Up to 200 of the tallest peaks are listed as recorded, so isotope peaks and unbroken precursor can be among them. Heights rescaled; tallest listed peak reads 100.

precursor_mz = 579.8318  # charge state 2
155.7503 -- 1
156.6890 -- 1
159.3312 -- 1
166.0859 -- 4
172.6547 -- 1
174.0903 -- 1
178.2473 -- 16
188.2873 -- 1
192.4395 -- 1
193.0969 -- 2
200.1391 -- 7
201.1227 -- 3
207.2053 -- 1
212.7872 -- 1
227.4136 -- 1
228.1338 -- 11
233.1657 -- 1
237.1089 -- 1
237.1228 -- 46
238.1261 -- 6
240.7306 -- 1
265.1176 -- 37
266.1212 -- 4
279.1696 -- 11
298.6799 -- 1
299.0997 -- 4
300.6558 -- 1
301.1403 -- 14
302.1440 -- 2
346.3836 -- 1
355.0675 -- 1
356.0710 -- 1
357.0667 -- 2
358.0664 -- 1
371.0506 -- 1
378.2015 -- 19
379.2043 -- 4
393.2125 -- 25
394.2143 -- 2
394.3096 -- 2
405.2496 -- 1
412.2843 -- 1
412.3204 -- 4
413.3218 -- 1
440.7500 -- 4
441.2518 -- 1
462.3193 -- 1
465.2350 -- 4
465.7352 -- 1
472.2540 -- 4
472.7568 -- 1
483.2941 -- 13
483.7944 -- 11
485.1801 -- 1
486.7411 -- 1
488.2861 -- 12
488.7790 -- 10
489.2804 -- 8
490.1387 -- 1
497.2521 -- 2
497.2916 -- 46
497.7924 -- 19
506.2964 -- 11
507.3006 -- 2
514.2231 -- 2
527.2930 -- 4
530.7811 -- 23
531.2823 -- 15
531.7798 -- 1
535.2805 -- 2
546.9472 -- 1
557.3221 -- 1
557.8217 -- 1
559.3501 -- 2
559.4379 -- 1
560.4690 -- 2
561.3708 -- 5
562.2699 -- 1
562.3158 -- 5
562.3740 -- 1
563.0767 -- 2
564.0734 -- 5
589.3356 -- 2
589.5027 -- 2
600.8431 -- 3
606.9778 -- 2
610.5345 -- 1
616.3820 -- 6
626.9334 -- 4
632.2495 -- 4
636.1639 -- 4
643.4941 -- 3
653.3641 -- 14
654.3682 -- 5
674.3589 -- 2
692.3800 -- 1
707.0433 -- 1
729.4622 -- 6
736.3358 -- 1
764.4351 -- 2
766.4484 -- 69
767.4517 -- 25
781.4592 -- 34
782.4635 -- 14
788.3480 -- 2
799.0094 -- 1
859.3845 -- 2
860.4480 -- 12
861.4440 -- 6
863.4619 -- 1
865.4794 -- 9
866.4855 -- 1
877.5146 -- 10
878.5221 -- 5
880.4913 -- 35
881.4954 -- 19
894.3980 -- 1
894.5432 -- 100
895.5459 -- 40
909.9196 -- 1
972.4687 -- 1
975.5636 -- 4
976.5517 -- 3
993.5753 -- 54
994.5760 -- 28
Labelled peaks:
  166.0859 y1
  279.1696 y2
  393.2125 y3
  781.4592 y6
  894.5432 y7
  265.1176 b2
  378.2015 b3
  506.2964 b4
  653.3641 b5
  766.4484 b6
  880.4913 b7
  440.7500 b7 2+
  993.5753 b8
  497.2916 b8 2+
  764.4351 y6-NH3
  877.5146 y7-NH3
  488.2861 b4-H2O
  863.4619 b7-NH3
  975.5636 b8-H2O
  976.5517 b8-NH3
  488.7790 b8-NH3 2+
  237.1228 a2
  200.1391 internal IN-CO
  228.1338 internal IN
  405.2496 internal YIK
  238.1261 a2 iso1
  266.1212 b2 iso1
  379.2043 b3 iso1
  394.2143 y3 iso1
  441.2518 b7 2+ iso1
  489.2804 b8-NH3 2+ iso1
  497.7924 b8 2+ iso1
  507.3006 b4 iso1
  654.3682 b5 iso1
  767.4517 b6 iso1
  782.4635 y6 iso1
  878.5221 y7-NH3 iso1
  881.4954 b7 iso1
  895.5459 y7 iso1
  994.5760 b8 iso1
Leading candidate: TYIKFINLF
Probability: 0.99
PTMs: none | Molecular formula: C59H87N11O13 | Theoretical neutral mass: 1157.6485 Da | Precursor mass error: +0.5 ppm | Matched intensity: 74% | Protein match: AP-2 complex subunit alpha-1 (AP2A1, O95782) | Location: 544-552 | Taxon: Homo sapiens | Order taken from the database: T1-Y2

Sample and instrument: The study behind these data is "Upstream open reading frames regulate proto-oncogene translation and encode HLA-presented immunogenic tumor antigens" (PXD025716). Sample from Homo sapiens. Recorded for this sample: material: CD34-enriched hematopoietic progenitor cells from mobilized blood; clinical group: benign (no hematological malignancy); extract: HLA class I peptides (W6/32 immunoaffinity); method: nano-LC-MS/MS, Orbitrap Fusion Lumos, CID, positive. Take into account that no protease digestion was applied to these peptides. Note that fragmentation was by CID.